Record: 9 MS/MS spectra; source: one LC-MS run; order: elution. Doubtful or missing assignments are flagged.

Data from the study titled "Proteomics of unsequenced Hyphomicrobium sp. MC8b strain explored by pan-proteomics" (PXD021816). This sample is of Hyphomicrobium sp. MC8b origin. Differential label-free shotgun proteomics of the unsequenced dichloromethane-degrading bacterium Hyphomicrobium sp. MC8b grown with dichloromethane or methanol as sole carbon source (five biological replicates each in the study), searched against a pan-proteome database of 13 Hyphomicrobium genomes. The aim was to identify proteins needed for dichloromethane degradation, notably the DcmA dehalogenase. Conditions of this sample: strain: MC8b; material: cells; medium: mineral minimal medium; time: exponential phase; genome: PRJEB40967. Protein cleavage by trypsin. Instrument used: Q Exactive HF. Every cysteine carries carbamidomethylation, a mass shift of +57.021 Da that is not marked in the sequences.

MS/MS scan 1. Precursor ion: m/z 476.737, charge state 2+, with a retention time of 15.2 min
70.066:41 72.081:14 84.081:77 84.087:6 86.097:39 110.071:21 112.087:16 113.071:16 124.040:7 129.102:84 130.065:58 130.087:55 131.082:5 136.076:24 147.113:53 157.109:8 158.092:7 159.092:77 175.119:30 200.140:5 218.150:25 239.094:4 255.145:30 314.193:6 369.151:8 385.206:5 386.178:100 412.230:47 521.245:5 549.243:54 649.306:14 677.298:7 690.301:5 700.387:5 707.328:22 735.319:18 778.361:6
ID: RNDYWAK
Match confidence: 85%
Alternatives: none close
Formula: C43H61N13O12
Bond coverage: 4 of 6
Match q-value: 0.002
Fragment annotation:
mz,ion
147.113,y1 +K
218.150,y2 +A
386.178,b3 +RND
549.243,b4 +Y
735.319,b5 +W
129.102,y1-H2O
130.087,y1-NH3
200.140,y2-H2O
369.151,b3-NH3
521.245,a4
707.328,a5
84.081,K-NH3 immonium
112.087,R-NH3 immonium
136.076,Y immonium
159.092,W immonium

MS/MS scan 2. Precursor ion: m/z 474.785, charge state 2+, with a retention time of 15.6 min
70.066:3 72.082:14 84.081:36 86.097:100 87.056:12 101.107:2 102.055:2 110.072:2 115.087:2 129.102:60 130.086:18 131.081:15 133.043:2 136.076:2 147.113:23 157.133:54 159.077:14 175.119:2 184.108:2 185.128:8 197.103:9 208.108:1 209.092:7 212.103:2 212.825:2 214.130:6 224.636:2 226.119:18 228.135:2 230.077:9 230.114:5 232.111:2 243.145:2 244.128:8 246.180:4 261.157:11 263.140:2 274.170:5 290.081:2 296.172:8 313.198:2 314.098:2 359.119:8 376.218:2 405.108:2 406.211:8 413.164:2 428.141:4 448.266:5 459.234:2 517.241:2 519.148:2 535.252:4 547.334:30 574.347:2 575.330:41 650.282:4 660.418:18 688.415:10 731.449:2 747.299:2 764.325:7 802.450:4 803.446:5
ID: GRVYVINK
Match confidence: 75%
Alternatives: none close
Fragment annotation:
mz,ion
147.113,y1 +K
261.157,y2 +N
214.130,b2 +GR
313.198,b3 +V
575.330,b5 +YV
688.415,b6 +I
802.450,b7 +N
129.102,y1-H2O
130.086,y1-NH3
243.145,y2-H2O
244.128,y2-NH3
197.103,b2-NH3
296.172,b3-NH3
459.234,b4-NH3
547.334,a5
660.418,a6
72.082,V immonium
84.081,K-NH3 immonium
86.097,L/I immonium
87.056,N immonium
101.107,K immonium
136.076,Y immonium

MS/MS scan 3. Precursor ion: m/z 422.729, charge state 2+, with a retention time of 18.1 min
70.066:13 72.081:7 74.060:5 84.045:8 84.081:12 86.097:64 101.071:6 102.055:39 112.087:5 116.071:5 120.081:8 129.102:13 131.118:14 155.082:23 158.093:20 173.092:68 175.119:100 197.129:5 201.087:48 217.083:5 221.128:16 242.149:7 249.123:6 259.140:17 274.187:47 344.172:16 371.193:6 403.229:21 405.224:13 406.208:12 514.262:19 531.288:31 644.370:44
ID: AEIQEVR
Match confidence: 90%
Alternatives: none close
Formula: C35H61N11O13
Bond coverage: 5 of 6
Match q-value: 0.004
Fragment annotation:
mz,ion
175.119,y1 +R
274.187,y2 +V
403.229,y3 +E
531.288,y4 +Q
644.370,y5 +I
201.087,b2 +AE
158.093,y1-NH3
514.262,y4-NH3
173.092,a2
242.149,int. IQ
371.193,int. EIQ
72.081,V immonium
84.045,E-H2O immonium
86.097,L/I immonium
101.071,Q immonium
102.055,E immonium
112.087,R-NH3 immonium

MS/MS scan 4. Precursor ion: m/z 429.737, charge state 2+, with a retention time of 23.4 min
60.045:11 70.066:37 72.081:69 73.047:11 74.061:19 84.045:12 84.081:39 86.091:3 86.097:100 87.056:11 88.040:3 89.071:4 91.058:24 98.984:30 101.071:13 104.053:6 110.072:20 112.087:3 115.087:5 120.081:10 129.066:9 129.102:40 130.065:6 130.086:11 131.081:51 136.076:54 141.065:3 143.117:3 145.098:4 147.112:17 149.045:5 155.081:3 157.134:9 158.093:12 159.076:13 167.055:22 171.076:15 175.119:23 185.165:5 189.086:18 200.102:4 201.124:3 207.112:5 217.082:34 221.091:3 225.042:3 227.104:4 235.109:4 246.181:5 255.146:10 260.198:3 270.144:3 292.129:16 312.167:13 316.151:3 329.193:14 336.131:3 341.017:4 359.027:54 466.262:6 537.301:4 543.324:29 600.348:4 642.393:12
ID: SEVWPLK
Match confidence: 25%
Alternatives: none close
Fragment annotation:
mz,ion
147.112,y1 +K
260.198,y2 +L
543.324,y4 +WP
642.393,y5 +V
217.082,b2 +SE
316.151,b3 +V
129.102,y1-H2O
130.086,y1-NH3
60.045,a1
189.086,a2
70.066,P immonium
72.081,V immonium
84.045,E-H2O immonium
84.081,K-NH3 immonium
86.097,L/I immonium

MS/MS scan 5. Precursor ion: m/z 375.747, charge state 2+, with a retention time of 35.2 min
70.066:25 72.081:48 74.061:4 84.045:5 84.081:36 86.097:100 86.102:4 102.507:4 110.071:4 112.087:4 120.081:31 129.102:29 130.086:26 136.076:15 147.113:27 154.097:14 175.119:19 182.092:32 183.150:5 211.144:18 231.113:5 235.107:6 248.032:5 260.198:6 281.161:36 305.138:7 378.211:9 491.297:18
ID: no confident match

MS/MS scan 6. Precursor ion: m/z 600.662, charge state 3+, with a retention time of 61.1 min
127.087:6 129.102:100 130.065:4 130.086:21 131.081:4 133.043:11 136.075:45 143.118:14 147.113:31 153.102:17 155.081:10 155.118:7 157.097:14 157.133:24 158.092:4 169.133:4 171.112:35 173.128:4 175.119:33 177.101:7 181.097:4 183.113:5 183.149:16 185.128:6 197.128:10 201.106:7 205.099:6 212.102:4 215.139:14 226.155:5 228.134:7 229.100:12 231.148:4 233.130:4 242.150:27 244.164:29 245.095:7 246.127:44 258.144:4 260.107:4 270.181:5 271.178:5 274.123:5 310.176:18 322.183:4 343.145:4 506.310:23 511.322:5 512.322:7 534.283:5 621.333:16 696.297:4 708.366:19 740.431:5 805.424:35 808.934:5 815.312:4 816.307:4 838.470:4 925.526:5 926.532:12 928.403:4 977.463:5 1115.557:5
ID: KVSIKEYFPSDFALR
Match confidence: 90%
Alternatives: none close
Formula: C85H130N20O23
Bond coverage: 6 of 14
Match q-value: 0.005
Fragment annotation:
mz,ion
175.119,y1 +R
506.310,y4 +FAL
621.333,y5 +D
708.366,y6 +S
805.424,y7 +P
1115.557,y9 +YF
158.092,y1-NH3
271.178,y2-NH3
270.181,b5-NH3²⁺
136.075,Y immonium

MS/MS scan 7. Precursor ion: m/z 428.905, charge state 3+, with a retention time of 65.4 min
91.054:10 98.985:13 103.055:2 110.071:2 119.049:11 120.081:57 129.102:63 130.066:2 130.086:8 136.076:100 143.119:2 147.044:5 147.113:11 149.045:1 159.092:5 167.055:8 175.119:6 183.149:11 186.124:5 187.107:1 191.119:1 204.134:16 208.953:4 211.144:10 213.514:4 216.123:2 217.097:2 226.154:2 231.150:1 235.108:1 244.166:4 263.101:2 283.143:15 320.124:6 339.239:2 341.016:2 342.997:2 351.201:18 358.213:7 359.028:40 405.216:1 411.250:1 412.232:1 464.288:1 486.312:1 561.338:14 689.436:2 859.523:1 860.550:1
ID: YFDGLKPIFGK
Match confidence: 98%
Alternatives: none close
Formula: C64H93N13O15
Bond coverage: 6 of 10
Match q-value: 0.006
Fragment annotation:
mz,ion
147.113,y1 +K
204.134,y2 +G
351.201,y3 +F
464.288,y4 +I
561.338,y5 +P
689.436,y6 +K
129.102,y1-H2O
130.086,y1-NH3
186.124,y2-H2O
187.107,y2-NH3
283.143,a2
183.149,int. PI-CO
211.144,int. PI
226.154,int. KP
235.108,int. FD-CO
263.101,int. FD
320.124,int. FDG
339.239,int. LKP
358.213,int. PIF
120.081,F immonium
136.076,Y immonium

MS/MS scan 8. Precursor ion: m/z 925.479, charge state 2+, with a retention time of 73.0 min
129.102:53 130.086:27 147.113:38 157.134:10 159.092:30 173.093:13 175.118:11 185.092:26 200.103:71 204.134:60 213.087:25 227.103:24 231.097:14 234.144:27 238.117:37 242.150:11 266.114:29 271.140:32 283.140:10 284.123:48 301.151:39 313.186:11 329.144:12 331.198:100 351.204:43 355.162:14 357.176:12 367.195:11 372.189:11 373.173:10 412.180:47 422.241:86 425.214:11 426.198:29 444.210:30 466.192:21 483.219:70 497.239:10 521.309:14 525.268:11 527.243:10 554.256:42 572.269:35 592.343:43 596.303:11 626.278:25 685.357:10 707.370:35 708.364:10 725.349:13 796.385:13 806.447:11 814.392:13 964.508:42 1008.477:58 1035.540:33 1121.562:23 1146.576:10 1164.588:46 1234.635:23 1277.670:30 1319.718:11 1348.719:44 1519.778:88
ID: no peptide assigned

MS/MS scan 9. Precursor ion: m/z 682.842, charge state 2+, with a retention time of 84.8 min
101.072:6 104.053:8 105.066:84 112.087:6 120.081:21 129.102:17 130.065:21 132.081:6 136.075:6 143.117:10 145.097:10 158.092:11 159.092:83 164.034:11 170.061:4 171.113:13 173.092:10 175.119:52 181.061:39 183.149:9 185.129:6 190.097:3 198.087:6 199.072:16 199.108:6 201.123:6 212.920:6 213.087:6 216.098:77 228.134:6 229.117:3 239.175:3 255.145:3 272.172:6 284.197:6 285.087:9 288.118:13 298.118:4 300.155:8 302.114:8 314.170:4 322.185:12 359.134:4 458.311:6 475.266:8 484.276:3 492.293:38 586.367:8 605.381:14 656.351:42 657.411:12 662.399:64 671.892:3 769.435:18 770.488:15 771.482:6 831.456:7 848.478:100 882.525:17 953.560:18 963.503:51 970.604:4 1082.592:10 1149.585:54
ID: unidentified